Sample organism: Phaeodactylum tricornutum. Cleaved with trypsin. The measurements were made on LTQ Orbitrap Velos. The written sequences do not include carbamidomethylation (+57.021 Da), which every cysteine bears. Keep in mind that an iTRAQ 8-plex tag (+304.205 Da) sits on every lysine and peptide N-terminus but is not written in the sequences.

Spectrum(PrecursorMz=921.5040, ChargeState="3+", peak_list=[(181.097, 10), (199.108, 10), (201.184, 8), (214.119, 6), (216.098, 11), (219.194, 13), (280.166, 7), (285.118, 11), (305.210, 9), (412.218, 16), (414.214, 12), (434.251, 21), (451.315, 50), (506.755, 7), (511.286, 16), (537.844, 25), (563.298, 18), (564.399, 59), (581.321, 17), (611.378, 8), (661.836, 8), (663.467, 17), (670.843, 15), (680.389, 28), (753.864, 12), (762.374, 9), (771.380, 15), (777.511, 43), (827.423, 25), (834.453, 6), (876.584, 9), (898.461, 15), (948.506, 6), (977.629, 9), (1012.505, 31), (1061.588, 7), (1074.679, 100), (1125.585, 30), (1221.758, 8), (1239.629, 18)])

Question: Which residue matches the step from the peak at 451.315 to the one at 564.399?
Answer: The step is 113.084; leucine or isoleucine (L/I) has residue mass 113.084 and matches it.

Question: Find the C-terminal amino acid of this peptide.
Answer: The residue is lysine (K).

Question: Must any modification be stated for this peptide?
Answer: The answer is yes: oxidation on M4.

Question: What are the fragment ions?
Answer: 181.10 internal PT-H2O; 199.11 internal PT; 214.12 internal VN; 216.10 internal NT; 305.21 tag ion; 412.22 internal PTVN; 434.25 b1; 451.32 y1; 511.29 internal PTVNV; 537.84 y7++; 564.40 y2; 581.32 b2; 611.38 y8++; 663.47 y3; 680.39 b3; 777.51 y4; 827.42 b4; 876.58 y5; 898.46 b5; 948.51 b6-CH4SO; 977.63 y6; 1012.51 b6; 1061.59 b7-CH4SO; 1074.68 y7; 1125.59 b7; 1221.76 y8; 1239.63 b8

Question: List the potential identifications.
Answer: EFVM[Oxidation]ANLNTNSFPTVNVIK
Estimated confidence: 0.99

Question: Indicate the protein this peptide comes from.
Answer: Thioredoxin domain-containing protein (PTTT1_LOCUS42980, A0A8J9TVJ6), residues 82 to 100.

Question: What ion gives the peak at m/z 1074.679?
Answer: Identity of m/z 1074.679: y7 - the last 7 residues (PTVNVIK), charge 1+.